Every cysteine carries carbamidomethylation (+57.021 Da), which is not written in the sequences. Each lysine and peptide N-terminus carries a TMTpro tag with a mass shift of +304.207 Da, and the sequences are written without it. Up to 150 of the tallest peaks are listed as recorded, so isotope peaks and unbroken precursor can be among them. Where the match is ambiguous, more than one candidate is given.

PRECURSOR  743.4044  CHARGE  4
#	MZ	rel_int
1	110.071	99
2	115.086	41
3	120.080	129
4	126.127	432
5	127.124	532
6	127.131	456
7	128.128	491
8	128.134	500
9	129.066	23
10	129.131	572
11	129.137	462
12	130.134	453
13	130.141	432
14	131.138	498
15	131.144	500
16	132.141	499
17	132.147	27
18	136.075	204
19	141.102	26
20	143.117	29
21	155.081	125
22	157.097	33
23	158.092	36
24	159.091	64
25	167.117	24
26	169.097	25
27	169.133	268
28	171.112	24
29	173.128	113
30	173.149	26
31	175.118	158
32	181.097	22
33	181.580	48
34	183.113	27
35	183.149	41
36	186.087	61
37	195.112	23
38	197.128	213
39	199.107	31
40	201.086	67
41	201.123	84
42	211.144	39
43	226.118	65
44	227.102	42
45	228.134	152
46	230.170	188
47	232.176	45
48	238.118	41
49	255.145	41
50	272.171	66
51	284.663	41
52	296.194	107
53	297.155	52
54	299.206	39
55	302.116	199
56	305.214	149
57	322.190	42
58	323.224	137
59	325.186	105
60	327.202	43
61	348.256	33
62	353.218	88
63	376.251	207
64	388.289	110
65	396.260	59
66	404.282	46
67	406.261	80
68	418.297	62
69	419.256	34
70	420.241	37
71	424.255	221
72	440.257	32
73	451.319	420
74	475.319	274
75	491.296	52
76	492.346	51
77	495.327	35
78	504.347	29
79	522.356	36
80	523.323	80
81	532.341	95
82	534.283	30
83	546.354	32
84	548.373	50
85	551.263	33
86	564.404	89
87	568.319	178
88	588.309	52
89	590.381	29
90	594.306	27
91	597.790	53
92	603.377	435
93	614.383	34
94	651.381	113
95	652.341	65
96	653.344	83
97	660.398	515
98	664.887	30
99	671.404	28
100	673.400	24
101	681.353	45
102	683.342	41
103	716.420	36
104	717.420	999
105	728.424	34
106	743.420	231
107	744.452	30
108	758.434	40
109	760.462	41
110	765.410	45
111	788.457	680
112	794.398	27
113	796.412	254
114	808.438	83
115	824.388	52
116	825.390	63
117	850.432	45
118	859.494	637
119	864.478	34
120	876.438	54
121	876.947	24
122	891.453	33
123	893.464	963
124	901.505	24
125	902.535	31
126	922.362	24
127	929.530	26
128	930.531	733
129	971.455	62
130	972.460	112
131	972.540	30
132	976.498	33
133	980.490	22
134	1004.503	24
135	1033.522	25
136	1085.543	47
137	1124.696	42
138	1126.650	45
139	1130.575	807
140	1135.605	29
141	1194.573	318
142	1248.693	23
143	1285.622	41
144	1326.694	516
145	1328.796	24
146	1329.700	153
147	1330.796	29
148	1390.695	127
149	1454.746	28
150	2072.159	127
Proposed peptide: AVQGGAAAPVVGAVQPVPGM[+15.9949]PPMPQAPR
Certainty: firm
Mods: oxidation on M20
Monoisotopic mass: 2969.5904 Da
Matched intensity: 76%
Cleavages seen: 16 of 27
Stretches of unproven order: P9-V10, V11-Q15, P16-V17, P18-M20, P22-M23, P24-A26
Explained peaks:
175.118  y1
272.171  y2
568.319  y5
284.663  y5++
796.412  y7
893.464  y8
1194.573  y11
597.790  y11++
1390.695  y13
376.251  b1
475.319  b2
603.377  b3
660.398  b4
717.420  b5
788.457  b6
859.494  b7
930.531  b8
1126.650  b10
158.092  y1-NH3
255.145  y2-NH3
876.438  y8-NH3
976.498  y9-CH4SO
1033.522  y10-CH4SO
1130.575  y11-CH4SO
1326.694  y13-CH4SO
1454.746  y14-CH4SO
348.256  a1
760.462  a6
902.535  a8
129.066  int. GA
141.102  int. AP-CO
143.117  int. AV-CO
155.081  int. PG
157.097  int. VG
167.117  int. PP-CO
169.097  int. AP
169.133  int. PV-CO
171.112  int. AV
186.087  int. QG
195.112  int. PP
197.128  int. PV
226.118  int. QP
228.134  int. VQ
296.194  int. PVV
297.155  int. PQA
302.116  int. PGM[+15.9949]
325.186  int. VQP
327.202  int. VVGA
353.218  int. PVVG
424.255  int. VQPV
523.323  int. PVVGAV
551.263  int. PPMPQ
305.214  tag ion
126.127  tag reporter
127.124  tag reporter
127.131  tag reporter
128.128  tag reporter
128.134  tag reporter
129.131  tag reporter
129.137  tag reporter
130.134  tag reporter
130.141  tag reporter
131.138  tag reporter
131.144  tag reporter
132.141  tag reporter
132.147  tag reporter

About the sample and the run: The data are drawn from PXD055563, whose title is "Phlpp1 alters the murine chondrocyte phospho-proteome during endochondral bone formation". Origin (species): Mus musculus. Experimental condition: material: chondrocytes; extract: total protein (unenriched); fraction: 05. The protease used was trypsin. Mass spectrometer used: Orbitrap Fusion Lumos.